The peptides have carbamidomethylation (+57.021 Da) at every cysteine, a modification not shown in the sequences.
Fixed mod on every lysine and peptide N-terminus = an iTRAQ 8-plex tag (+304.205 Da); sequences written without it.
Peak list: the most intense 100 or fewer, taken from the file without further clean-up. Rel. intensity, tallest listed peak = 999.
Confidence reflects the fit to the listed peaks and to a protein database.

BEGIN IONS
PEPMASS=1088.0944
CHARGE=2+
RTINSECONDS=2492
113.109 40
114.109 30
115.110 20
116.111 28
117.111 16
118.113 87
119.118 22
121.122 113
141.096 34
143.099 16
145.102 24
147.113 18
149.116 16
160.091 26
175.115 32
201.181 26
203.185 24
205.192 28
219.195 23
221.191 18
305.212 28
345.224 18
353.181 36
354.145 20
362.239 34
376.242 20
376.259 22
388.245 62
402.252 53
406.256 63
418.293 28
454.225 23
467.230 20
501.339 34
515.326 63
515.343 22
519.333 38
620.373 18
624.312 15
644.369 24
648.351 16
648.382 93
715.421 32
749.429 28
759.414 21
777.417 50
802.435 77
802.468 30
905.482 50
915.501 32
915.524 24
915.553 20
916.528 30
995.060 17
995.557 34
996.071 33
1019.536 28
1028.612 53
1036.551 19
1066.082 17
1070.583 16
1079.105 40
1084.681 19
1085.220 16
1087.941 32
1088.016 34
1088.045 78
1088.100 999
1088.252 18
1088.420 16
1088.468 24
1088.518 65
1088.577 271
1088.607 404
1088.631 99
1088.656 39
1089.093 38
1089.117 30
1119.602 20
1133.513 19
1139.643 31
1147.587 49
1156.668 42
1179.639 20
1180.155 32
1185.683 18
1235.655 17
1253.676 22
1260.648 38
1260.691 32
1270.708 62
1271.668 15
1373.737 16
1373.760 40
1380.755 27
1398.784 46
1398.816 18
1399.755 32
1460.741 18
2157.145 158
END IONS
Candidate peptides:
  TLEEQNQLLSAELGGLR (confidence 99%)
PTMs: only the fixed ones | Monoisotopic mass: 2174.1850 Da | Matched intensity: 50% | Cleavages seen: 13 of 16 | Taxon: Mus musculus
Marked peaks: 345.22 y3, 402.25 y4, 515.33 y5, 644.37 y6, 715.42 y7, 802.44 y8, 915.52 y9, 1028.61 y10, 1156.67 y11, 1270.71 y12, 1398.78 y13, 406.26 b1, 648.38 b3, 777.42 b4, 905.48 b5, 1019.54 b6, 1147.59 b7, 1260.69 b8, 1373.76 b9, 1139.64 y11-NH3, 1253.68 y12-NH3, 1380.76 y13-H2O, 501.34 b2-H2O, 759.41 b4-H2O, 749.43 a4, 1079.11 precursor-H2O^2, 1088.10 precursor^2, 305.21 cleaved tag, 113.11 tag reporter, 114.11 tag reporter, 115.11 tag reporter, 116.11 tag reporter, 117.11 tag reporter, 118.11 tag reporter, 119.12 tag reporter, 121.12 tag reporter

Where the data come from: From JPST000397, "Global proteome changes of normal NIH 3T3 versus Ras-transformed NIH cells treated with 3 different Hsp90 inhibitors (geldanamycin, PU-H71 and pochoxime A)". The sample was prepared from Mus musculus. Conditions of this sample: material: cultured fibroblast cells; time: 24 h treatment; medium: DMEM with 10% fetal bovine serum; mixed in run: normal NIH-3T3 and Ras-transformed NIH-3T3 cells treated with vehicle (DMSO), geldanamycin, PU-H71 or pochoxime A. Proteins were digested with trypsin. Tandem mass spectra were obtained on TripleTOF 5600.